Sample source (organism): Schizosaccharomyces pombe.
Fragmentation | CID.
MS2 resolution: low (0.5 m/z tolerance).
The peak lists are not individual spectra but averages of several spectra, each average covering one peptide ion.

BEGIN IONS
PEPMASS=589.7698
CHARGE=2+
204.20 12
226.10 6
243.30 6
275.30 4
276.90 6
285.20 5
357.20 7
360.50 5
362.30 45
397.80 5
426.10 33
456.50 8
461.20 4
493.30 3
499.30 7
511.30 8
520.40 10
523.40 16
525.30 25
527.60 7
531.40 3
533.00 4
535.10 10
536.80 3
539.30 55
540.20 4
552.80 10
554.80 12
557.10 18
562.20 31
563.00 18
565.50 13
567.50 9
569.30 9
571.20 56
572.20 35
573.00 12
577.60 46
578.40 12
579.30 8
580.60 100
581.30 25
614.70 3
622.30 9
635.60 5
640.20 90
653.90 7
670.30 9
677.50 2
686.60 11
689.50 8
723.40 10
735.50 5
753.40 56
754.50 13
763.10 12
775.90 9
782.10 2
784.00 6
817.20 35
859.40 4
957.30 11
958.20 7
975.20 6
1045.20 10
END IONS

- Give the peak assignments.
  204.20 y2; 275.30 y3; 362.30 y4; 525.30 y5; 640.20 y6; 753.40 y7; 426.10 b4; 539.30 b5; 817.20 b7; 622.30 y6-H2O; 735.50 y7-H2O; 957.30 b9-H2O; 511.30 a5; 580.60 prec-H2O 2+; 540.20 b5 13C; 754.50 y7 13C; 958.20 b9-H2O 13C

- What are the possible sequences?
  E(pyro)ANEIDYSAGK
Conf.: 99%

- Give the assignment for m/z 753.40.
  The signal at m/z 753.40 corresponds to y7, namely the last 7 residues (IDYSAGK), charge 1+.